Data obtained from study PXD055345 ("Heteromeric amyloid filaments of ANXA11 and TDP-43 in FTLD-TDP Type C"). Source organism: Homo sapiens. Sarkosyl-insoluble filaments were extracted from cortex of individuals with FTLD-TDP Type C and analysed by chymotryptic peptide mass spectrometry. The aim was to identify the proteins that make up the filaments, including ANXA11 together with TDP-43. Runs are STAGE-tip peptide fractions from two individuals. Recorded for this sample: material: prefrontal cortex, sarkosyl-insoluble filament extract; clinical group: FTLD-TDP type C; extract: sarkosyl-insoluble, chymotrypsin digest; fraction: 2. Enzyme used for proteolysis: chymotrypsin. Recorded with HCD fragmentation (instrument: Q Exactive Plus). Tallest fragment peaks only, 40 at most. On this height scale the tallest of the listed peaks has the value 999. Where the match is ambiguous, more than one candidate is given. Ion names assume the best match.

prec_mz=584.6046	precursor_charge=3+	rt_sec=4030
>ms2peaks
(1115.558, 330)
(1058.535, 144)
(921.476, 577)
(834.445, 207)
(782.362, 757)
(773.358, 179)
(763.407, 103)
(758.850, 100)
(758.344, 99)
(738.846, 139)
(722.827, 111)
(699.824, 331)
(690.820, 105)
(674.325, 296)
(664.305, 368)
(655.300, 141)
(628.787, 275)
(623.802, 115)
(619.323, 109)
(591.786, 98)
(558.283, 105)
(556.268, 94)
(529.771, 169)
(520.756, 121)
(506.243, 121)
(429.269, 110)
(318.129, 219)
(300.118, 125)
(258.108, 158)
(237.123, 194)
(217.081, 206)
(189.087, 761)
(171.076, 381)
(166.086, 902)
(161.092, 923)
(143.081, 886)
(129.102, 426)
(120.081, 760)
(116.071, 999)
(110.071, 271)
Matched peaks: 161.09: a2, 166.09: y1, 143.08: int. AA, 189.09: b2, 120.08: imm F, 782.36: y15^2, 921.48: y9, 171.08: b2-18, 1115.56: y11, 674.33: y13^2, 110.07: imm H, 318.13: int. TSE, 834.45: y8, 217.08: int. SE, 237.12: y2, 773.36: y15-18^2, 529.77: y10^2, 258.11: b3-18, 1058.54: y10, 738.85: y14^2, 300.12: int. TSE-18, 623.80: y12^2, 722.83: b14^2, 558.28: y11^2, 763.41: y7, 758.85: b15^2 isotope, 758.34: b15^2
Peptide candidates:
* STSETMGHSADRLAAAF [99%]
Modified residues: none | Monoisotopic mass: 1750.7944 Da | Intensity explained: 74% | Bond coverage: 12 of 16 | Protein: Trifunctional enzyme subunit beta, mitochondrial (HADHB, P55084) | Protein's organism: Homo sapiens | Measured neutral mass: 1750.792 Da | Order not shown by the fragments: S1-T2, D11-A14